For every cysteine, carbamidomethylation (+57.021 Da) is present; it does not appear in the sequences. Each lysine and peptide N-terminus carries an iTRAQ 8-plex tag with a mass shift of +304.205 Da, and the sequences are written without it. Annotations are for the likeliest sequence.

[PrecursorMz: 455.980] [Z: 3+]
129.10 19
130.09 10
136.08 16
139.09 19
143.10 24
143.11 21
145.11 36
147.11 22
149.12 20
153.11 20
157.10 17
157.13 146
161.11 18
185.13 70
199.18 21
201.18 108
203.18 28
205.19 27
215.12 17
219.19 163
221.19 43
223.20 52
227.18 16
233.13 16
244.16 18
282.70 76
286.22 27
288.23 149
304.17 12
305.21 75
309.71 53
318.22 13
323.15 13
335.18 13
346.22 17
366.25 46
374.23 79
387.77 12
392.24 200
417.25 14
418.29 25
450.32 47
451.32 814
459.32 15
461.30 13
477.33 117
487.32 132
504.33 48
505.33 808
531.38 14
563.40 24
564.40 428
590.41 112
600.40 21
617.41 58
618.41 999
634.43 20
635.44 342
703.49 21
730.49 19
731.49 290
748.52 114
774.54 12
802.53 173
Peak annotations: y1 +K at 451.32, y2 +L at 564.40, y2++ at 282.70, y3 +A at 635.44, y3++ at 318.22, y4 +L at 748.52, b1 +S at 392.24, b2 +L at 505.33, b3 +I at 618.41, b4 +L at 731.49, b5 +A at 802.53, y3-NH3++ at 309.71, y4-NH3++ at 366.25, b2-H2O at 487.32, b3-H2O at 600.40, a2 at 477.33, a3 at 590.41, a4 at 703.49, a5 at 774.54, int LA-CO at 157.13, int LA at 185.13, int LI-CO at 199.18, int LI at 227.18, whole tag at 305.21
Likeliest peptide: SLILALK
Probability correct: 95%
Modifications: only the fixed ones
Molecular formula: C50[13C]14H116N14[15N]2O15
Monoisotopic mass: 1364.9216 Da
Intensity explained: 79%
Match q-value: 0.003
Observed mass: 1364.918 Da
Order not shown by the fragments: none

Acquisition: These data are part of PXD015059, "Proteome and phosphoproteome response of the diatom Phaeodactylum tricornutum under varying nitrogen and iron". Sample source (organism): Phaeodactylum tricornutum. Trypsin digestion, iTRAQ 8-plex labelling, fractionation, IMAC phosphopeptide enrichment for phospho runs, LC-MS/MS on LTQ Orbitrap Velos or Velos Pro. Enzyme used for proteolysis: trypsin. Acquisition instrument: LTQ Orbitrap Velos.